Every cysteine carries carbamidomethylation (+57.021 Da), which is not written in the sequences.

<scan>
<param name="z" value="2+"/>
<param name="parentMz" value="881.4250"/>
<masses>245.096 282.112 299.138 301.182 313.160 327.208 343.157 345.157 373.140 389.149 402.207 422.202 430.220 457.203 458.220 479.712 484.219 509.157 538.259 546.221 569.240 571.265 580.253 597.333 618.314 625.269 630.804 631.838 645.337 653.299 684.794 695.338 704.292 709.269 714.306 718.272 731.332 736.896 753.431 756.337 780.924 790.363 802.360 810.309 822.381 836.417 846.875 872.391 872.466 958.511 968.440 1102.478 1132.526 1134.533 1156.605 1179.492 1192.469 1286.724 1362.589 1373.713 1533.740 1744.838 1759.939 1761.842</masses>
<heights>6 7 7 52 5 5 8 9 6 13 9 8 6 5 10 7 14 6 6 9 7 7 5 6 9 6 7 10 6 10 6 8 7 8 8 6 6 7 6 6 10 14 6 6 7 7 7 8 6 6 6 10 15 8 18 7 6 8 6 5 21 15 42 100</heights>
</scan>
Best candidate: EVCLKCEISENVPGK - near certain, 99%
Modifications: only the fixed ones
Formula: C73H124N20O26S2
Monoisotopic mass: 1760.8437 Da
Precursor mass error: -4.7 ppm
Backbone bonds with an ion: 7 of 14
Protein match: Myosin-binding protein C, slow-type (Mybpc1, A0A571BEN1)
Taxon: Mus musculus
Neutral mass: 1760.835 Da
Peak annotations:
y3 301.18
y10 1132.53
y11++ 630.80
y12 1373.71
y13 1533.74
b3 389.15
b6 790.36
b11 1362.59
b12++ 731.33
b4-H2O 484.22
b9-NH3 1102.48
parent 1761.84
internal-ENV 343.16

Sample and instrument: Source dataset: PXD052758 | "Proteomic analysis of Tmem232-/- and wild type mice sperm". Sample species: Mus musculus. Sperm lysed in 8 M urea with protease inhibitors, sonicated, BCA-quantified, trypsin-digested, TMT-labelled; UPLC coupled to timsTOF Pro; MaxQuant search against UniProt mouse. Recorded for this sample: material: sperm from caudal epididymis; time: 8 weeks old; multiplexed genotypes: Tmem232 knockout and wild type. The digest was prepared with trypsin. Analysis was carried out on timsTOF Pro. Fragment m/z values are singly charged equivalents where a charge could be assigned, and as recorded otherwise.